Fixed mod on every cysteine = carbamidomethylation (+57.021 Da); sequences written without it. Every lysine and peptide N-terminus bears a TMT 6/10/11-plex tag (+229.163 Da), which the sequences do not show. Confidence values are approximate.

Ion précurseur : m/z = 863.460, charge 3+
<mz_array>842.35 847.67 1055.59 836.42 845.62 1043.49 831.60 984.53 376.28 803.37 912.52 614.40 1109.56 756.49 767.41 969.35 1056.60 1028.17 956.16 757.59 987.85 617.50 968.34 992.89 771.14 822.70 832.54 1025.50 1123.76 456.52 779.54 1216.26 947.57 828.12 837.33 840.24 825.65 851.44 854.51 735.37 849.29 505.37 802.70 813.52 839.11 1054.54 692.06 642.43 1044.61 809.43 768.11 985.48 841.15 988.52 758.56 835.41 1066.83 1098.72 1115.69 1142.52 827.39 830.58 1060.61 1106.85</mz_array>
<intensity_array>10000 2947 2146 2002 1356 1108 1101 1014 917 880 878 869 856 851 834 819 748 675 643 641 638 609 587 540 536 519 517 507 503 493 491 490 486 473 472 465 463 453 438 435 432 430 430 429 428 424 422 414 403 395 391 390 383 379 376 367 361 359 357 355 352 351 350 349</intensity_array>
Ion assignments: y1 376.28, y2 505.37, b4 614.40, y3 642.43, y4 756.49, y11^2+ 767.41, y12^2+ 803.37, y6 912.52, b8 984.53, b8 M+1 985.48, y7-18 1025.50, y7 1043.49, y7 M+1 1044.61, b9 1055.59, b9 M+1 1056.60, y19^2+ 1123.76
Suggested sequence: IISAPSADAPM[+15.9949]FVMGVNHEK, 0.75; alternatively IISAPSADAP[+15.9949]MFVMGVNHEK, 0.20
Too few site-determining ions to place the modification firmly.

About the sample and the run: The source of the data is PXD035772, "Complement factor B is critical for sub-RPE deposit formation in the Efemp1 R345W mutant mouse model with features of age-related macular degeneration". Species of origin: Mus musculus. The study tests whether alternative complement pathway factor B (Cfb) is needed for sub-RPE deposit formation in Efemp1 R345W knock-in mice, a model with features of age-related macular degeneration. Eye proteomes from aged mice of different genotypes were compared by TMT11 multiplexed quantitative proteomics. All runs are fractions of one pooled labelled sample. Enzymatic digestion was performed using trypsin. Acquisition details: instrument Orbitrap Fusion Lumos, fragmentation CID. Fragment tolerance: 0.5 m/z.